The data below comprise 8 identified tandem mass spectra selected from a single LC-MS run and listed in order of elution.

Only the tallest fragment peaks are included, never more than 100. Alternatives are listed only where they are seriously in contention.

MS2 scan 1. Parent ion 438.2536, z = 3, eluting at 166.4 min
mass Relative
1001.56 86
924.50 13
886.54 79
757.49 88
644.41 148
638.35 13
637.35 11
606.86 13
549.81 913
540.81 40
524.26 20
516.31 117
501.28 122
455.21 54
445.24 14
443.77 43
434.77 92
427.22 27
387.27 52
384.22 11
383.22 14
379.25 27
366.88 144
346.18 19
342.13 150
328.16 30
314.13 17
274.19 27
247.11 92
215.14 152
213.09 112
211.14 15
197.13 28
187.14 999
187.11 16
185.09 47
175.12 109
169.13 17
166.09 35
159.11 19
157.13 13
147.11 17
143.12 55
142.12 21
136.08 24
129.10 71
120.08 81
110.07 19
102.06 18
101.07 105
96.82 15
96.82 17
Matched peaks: 175.12: y1, 274.19: y2, 387.27: y3, 516.31: y4, 644.41: y5, 757.49: y6, 379.25: y6^2+, 886.54: y7, 443.77: y7^2+, 1001.56: y8, 501.28: y8^2+, 549.81: y9^2+, 366.88: y9^3+, 215.14: b2, 434.77: y7-H2O^2+, 540.81: y9-H2O^2+, 197.13: b2-H2O, 187.14: a2, 185.09: int. PD-CO, 211.14: int. LP, 213.09: int. PD, 342.13: int. PDE, 455.21: int. LPDE, 102.06: imm(E)
Suggested sequence: TLPDELKELVR
Posterior probability: 0.99
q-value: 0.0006
Stretches of unproven order: T1-L2

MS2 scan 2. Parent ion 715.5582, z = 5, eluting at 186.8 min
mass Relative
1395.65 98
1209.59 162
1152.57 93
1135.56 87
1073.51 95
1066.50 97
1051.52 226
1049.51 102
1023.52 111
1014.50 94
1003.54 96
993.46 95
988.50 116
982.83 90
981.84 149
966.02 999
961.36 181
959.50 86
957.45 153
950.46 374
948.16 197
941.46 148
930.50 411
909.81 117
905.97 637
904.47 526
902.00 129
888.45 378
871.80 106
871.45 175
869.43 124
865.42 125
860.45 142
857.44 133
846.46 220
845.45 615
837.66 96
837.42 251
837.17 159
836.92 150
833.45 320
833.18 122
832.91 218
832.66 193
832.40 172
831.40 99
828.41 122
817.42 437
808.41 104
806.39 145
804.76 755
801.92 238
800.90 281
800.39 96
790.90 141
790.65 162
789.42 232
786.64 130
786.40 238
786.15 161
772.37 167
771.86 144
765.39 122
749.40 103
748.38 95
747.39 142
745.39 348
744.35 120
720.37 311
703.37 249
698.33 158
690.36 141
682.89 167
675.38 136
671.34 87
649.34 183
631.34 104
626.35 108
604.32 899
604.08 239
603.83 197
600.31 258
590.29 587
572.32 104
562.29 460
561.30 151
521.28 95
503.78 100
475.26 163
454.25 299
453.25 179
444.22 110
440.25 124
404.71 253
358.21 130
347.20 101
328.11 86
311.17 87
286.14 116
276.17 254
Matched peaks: 276.17: y2, 649.34: y5, 720.37: y6, 833.45: y7, 521.28: y9^2+, 626.35: y11^2+, 682.89: y12^2+, 1003.54: y18^2+, 804.76: y22^3+, 909.81: y25^3+, 948.16: y26^3+, 981.84: y27^3+, 286.14: b3, 961.36: b9, 1023.52: y9-H2O, 959.50: y17-NH3^2+
Suggested sequence: VEGETNTDDLSPATHATTRPDIPLHALAMLETR with an M+1 precursor
Posterior probability: 0.85
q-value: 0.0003
Stretches of unproven order: V1-G3, E4-N6, L10-S11, P12-H15, A16-D21, P23-L24, H25-A26, M29-E31, T32-R33

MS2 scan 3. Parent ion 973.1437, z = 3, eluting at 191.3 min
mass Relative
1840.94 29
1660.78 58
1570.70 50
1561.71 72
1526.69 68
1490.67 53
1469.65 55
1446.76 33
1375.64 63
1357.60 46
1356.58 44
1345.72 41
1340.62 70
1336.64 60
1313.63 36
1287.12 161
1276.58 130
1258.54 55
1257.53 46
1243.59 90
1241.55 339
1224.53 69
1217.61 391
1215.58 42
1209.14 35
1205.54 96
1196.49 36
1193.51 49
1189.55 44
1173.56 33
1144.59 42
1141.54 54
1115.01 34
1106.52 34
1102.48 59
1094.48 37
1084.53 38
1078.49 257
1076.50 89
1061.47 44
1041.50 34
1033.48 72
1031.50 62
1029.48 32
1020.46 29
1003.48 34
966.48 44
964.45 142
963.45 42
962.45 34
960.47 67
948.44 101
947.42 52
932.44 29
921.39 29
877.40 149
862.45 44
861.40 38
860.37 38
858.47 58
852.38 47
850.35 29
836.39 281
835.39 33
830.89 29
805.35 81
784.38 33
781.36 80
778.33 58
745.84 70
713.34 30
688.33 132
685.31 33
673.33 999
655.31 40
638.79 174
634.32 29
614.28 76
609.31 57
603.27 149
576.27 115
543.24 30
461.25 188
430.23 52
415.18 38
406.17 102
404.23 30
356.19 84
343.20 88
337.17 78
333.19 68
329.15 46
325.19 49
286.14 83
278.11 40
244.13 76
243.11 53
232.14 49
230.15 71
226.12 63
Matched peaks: 858.47: y7, 1217.61: y10, 609.31: y10^2+, 1345.72: y11, 1446.76: y12, 1084.53: y19^2+, 1141.54: y20^2+, 1243.59: y22^2+, 1287.12: y23^2+, 1336.64: y24^2+, 244.13: b2, 343.20: b3, 430.23: b4, 634.32: b6, 835.39: b8, 963.45: b10, 1078.49: b11, 1193.51: b12, 1356.58: b13, 1469.65: b14, 1570.70: b15, 1029.48: b19^2+, 1003.48: y17-H2O^2+, 226.12: b2-H2O, 325.19: b3-H2O, 1061.47: b11-NH3, 1020.46: b19-H2O^2+, 966.48: precursor-H2O^3+, 406.17: int. SGFN, 836.39: b8 isotope, 964.45: b10 isotope
Suggested sequence: DKVSGFNSGADDYLTKPFDLEELQAR with an M+2 precursor
Posterior probability: 0.99
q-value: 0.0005
Stretches of unproven order: D1-K2, G5-F6, G9-A10, P17-D19, L20-R26

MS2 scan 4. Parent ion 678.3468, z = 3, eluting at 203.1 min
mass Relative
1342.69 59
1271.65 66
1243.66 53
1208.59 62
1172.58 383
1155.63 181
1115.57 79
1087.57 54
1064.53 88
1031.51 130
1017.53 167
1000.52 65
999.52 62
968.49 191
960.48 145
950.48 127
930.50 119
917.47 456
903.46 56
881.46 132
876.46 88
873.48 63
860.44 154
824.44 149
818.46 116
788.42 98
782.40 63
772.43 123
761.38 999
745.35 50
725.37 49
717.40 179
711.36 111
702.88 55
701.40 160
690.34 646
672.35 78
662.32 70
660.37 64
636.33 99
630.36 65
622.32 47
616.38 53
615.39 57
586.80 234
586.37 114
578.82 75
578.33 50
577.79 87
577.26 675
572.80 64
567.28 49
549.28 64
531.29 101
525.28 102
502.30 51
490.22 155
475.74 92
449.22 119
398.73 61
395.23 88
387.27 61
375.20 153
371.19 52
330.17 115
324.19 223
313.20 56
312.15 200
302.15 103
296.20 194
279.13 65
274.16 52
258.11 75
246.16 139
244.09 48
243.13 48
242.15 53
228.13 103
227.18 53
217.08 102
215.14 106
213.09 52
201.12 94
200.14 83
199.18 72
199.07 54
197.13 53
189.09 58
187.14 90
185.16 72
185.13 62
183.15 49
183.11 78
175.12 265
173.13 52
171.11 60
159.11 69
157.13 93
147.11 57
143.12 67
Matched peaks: 175.12: y1, 246.16: y2, 375.20: y3, 490.22: y4, 577.26: y5, 690.34: y6, 761.38: y7, 860.44: y8, 917.47: y9, 1064.53: y10, 1208.59: y12, 313.20: b3, 525.28: b5, 711.36: b6, 824.44: b7, 881.46: b8, 968.49: b9, 1115.57: b10, 1172.58: b11, 586.80: b11^2+, 1271.65: b12, 636.33: b12^2+, 1342.69: b13, 950.48: b9-H2O, 475.74: b9-H2O^2+, 549.28: b10-H2O^2+, 577.79: b11-H2O^2+, 1087.57: a10, 1243.66: a12, 143.12: int. LG-CO, 157.13: int. AL-CO, 171.11: int. LG, 173.13: int. LS-CO, 183.11: int. LS-H2O, 185.13: int. AL, 201.12: int. LS, 213.09: int. PD, 228.13: int. GVA
Suggested sequence: VGRPDWLGSFGVALSDEAR with an M+1 precursor
Posterior probability: 0.99
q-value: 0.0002
Stretches of unproven order: V1-R3, P4-D5

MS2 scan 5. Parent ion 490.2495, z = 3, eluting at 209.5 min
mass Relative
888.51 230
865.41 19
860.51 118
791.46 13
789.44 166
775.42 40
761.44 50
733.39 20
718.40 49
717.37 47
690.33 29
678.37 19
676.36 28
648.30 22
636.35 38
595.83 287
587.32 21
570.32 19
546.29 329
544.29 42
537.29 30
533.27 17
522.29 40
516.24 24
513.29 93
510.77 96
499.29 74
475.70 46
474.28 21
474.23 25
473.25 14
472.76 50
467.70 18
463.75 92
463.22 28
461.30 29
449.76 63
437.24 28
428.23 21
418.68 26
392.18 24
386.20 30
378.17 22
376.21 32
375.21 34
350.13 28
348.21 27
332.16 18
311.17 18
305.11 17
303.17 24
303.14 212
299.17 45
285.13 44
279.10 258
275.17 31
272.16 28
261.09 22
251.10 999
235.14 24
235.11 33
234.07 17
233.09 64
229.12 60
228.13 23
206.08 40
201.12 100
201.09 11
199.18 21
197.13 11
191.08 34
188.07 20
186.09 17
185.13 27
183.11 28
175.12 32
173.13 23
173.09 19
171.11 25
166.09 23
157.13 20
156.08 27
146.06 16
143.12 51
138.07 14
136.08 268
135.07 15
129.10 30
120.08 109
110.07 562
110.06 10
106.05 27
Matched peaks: 166.09: y1, 303.14: y2, 473.25: y4, 717.37: y6, 437.24: y7^2+, 510.77: y8^2+, 546.29: y9^2+, 595.83: y10^2+, 279.10: b2, 378.17: b3, 285.13: y2-H2O, 261.09: b2-H2O, 251.10: a2, 143.12: int. VA-CO, 171.11: int. VA, 375.21: int. AFR, 474.28: int. VAFR, 110.07: imm(H), 120.08: imm(F), 136.08: imm(Y)
Suggested sequence: DYVAFRPFGIHF
Posterior probability: 0.99
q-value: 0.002
Stretches of unproven order: D1-Y2, P7-F8, G9-I10

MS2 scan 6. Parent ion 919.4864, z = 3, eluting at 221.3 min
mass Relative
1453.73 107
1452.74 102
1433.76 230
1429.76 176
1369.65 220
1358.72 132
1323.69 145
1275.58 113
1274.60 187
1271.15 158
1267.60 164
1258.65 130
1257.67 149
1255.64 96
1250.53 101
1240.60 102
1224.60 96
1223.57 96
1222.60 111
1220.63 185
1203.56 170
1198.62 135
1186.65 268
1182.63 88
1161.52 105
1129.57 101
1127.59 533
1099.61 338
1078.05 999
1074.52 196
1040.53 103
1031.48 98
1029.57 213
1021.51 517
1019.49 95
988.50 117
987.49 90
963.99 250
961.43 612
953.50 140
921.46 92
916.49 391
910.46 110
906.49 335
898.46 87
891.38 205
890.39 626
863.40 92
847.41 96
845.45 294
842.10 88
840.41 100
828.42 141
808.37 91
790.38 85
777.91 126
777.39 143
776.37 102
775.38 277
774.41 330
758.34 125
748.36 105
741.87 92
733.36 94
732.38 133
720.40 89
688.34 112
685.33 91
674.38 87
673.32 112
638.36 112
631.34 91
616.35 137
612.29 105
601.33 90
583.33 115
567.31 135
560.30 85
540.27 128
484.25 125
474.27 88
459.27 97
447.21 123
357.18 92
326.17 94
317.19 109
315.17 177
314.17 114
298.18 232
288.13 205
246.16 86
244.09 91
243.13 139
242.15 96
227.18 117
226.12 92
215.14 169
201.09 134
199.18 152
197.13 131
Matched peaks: 616.35: y5, 1182.63: y10, 720.40: y12^2+, 777.91: y13^2+, 906.49: y16^2+, 963.99: y17^2+, 1021.51: y18^2+, 1078.05: y19^2+, 1127.59: y20^2+, 1220.63: y21^2+, 1271.15: y22^2+, 215.14: b2, 601.33: b5, 357.18: y6-H2O^2+, 197.13: b2-H2O, 298.18: b3-H2O, 484.25: b4-H2O, 583.33: b5-H2O, 314.17: int. LAE, 567.31: int. PQLLD
Suggested sequence: LTTWVIDDGSLDRTPQLLDQLAER with an M+1 precursor
Posterior probability: 0.90
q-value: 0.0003
Stretches of unproven order: L1-T2, G9-L11, R13-T14, P15-D19, Q20-R24

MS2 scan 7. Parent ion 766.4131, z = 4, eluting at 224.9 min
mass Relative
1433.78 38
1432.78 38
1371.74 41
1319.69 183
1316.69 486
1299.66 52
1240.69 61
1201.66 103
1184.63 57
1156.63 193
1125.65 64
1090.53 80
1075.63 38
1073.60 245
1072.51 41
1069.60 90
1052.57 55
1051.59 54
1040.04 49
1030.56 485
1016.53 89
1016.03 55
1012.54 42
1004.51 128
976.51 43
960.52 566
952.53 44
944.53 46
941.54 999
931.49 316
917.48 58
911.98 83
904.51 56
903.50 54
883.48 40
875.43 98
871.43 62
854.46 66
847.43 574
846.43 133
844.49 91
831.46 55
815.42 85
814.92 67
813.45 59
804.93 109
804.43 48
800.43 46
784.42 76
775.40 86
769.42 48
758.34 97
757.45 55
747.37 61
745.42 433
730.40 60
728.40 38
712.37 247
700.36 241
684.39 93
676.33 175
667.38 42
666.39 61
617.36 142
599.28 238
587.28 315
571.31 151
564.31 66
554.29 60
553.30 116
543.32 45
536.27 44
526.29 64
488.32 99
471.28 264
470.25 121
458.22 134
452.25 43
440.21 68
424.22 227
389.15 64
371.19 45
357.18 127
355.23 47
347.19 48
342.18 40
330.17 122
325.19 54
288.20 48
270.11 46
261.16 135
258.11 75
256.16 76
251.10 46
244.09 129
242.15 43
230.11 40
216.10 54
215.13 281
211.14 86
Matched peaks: 288.20: y2, 488.32: y4, 617.36: y5, 745.42: y6, 844.49: y7, 941.54: y8, 471.28: y8^2+, 1069.60: y9, 1156.63: y10, 1319.69: y11, 1432.78: y12, 1016.03: y17^2+, 256.16: b3, 355.23: b4, 784.42: b8, 931.49: b9, 1030.56: b10, 564.31: b11^2+, 1240.69: b12, 1371.74: b13, 814.92: b15^2+, 728.40: y6-NH3, 1051.59: y9-H2O, 1052.57: y9-NH3, 1012.54: b10-H2O, 903.50: a9, 325.19: int. QPV, 330.17: int. ESL, 342.18: int. PLM, 357.18: int. VQE, 371.19: int. QEI, 389.15: int. MQE, 458.22: int. QESL, 599.28: int. PLMQE, 712.37: int. PLMQEI, 815.42: b15^2+ isotope, 1016.53: y17^2+ isotope, 1433.78: y12 isotope
Suggested sequence: IAAVGKDEFVPLMQEIYSQPVQESLIR with an M+2 precursor
Posterior probability: 0.90
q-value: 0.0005
Stretches of unproven order: I1-A3, G5-E8, Q14-E15, S24-L25, I26-R27

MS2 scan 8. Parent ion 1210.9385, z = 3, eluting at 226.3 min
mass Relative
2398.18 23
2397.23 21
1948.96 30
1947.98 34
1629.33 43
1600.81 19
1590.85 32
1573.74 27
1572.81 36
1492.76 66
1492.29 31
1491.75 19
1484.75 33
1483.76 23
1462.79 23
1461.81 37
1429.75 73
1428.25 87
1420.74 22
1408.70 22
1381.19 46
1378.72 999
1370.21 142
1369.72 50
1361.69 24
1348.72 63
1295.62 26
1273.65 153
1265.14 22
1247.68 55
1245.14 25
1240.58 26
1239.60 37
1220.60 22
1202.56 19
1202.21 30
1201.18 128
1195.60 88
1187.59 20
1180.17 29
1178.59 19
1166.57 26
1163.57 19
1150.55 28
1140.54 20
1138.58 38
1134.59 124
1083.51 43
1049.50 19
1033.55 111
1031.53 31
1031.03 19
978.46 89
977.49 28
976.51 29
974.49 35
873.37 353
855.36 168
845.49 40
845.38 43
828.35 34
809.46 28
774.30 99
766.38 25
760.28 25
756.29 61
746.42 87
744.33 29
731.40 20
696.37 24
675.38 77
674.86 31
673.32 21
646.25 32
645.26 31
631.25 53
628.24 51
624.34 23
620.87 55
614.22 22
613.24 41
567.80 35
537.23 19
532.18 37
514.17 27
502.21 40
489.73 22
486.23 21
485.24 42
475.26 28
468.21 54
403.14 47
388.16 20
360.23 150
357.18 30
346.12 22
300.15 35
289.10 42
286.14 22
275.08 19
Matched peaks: 360.23: y3, 475.26: y4, 675.38: y6, 746.42: y7, 845.49: y8, 976.51: y9, 1033.55: y10, 1134.59: y11, 567.80: y11^2+, 1247.68: y12, 624.34: y12^2+, 1348.72: y13, 674.86: y13^2+, 1461.81: y14, 731.40: y14^2+, 1590.85: y15, 1947.98: y18, 974.49: y18^2+, 1031.03: y19^2+, 1138.58: y21^2+, 1195.60: y22^2+, 1245.14: y23^2+, 1273.65: y24^2+, 1378.72: y26^2+, 1428.25: y27^2+, 1492.29: y28^2+, 1600.81: y30^2+, 1629.33: y31^2+, 646.25: b6, 774.30: b7, 873.37: b8, 1083.51: b10, 1140.54: b11, 1239.60: b12, 1265.14: y24-NH3^2+, 1369.72: y26-H2O^2+, 1370.21: y26-NH3^2+, 1483.76: y28-NH3^2+, 468.21: b5-H2O, 628.24: b6-H2O, 756.29: b7-H2O, 855.36: b8-H2O, 845.38: a8, 275.08: int. GGC(+57.02), 286.14: int. LDG, 289.10: int. C(+57.02)Q, 300.15: int. LEG, 346.12: int. GC(+57.02)Q, 357.18: int. LEGG, 388.16: int. C(+57.02)QV, 403.14: int. GGC(+57.02)Q, 1031.53: y19^2+ isotope
Suggested sequence: ELEGGC(+57.02)QVPIGVNSQINNEELTLTGMVASLDGKR with an M+2 precursor
Posterior probability: 0.99
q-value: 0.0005
Stretches of unproven order: E1-E3, G5-C6, P9-I10, S14-Q15, N17-E19, S29-L30, G32-R34

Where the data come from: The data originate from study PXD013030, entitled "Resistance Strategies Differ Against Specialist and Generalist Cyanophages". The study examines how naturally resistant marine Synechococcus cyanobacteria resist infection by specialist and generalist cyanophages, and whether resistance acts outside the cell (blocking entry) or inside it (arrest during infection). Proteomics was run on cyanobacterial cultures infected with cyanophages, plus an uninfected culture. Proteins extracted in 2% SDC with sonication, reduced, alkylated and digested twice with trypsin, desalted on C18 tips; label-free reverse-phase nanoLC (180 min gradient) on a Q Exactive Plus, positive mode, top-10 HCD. The sample: organism: Synechococcus; treatment: uninfected. Peptides were produced with trypsin as the protease. Spectra were acquired by HCD fragmentation.